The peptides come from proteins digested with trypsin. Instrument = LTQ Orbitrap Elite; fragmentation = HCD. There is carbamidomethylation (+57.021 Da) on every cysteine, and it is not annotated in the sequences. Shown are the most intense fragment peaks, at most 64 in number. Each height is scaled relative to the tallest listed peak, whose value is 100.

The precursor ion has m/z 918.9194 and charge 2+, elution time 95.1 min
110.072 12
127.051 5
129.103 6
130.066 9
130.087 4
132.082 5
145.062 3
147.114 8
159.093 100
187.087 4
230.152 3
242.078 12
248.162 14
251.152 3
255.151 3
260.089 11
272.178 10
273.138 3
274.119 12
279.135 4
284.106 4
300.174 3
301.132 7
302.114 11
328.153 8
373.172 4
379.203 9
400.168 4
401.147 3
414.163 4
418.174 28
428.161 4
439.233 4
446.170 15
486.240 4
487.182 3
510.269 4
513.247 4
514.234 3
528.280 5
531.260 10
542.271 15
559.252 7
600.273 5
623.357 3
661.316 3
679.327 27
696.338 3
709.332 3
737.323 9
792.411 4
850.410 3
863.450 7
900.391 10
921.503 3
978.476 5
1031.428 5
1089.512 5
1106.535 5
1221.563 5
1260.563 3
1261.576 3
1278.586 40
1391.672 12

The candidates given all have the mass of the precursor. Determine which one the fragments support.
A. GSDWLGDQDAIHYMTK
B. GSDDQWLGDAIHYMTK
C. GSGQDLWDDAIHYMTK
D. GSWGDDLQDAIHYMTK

Best fit: A
In terms of matched b and y ions, the counts are 17 for A, 10 for B, 9 for C and 10 for D.

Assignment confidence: 99%
Marked peaks:
110.072,imm(H)
127.051,b2-H2O
129.103,y1-H2O
130.087,y1-NH3
145.062,b2
147.114,y1
159.093,imm(W)
230.152,y2-H2O
242.078,b3-H2O
248.162,y2
251.152,internal-IH
260.089,b3
272.178,internal-WL-CO
273.138,internal-HY-CO
274.119,internal-DW-CO
300.174,internal-WL
301.132,internal-HY
302.114,internal-DW
379.203,y3
418.174,a4
428.161,b4-H2O
446.170,b4
531.260,a5
542.271,y4
559.252,b5
661.316,y5-H2O
679.327,y5
696.338,y12^2
792.411,y6
863.450,y7
978.476,y8
1089.512,y9-NH3
1106.535,y9
1221.563,y10
1260.563,y11-H2O
1261.576,y11-H2O+i
1278.586,y11
1391.672,y12